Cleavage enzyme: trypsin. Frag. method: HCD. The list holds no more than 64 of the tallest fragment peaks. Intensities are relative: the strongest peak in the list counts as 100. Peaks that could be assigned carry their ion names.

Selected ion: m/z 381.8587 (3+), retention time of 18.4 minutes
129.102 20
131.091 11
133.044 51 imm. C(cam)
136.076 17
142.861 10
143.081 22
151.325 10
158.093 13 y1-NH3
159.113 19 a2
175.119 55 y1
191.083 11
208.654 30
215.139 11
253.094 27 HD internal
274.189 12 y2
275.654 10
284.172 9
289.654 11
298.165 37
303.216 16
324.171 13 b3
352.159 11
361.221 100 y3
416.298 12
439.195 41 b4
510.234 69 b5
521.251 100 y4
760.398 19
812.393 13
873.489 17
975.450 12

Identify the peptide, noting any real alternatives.
- SVHDALC[Carbamidomethyl]SVR (0.99)

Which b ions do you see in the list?
b3, b4 and b5.

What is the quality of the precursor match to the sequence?
Theoretical m/z 381.8574; mass error +3.5 ppm.

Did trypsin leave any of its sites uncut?
No, none.

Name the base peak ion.
m/z 361.221 is y3: the last 3 residues (SVR), charge 1+.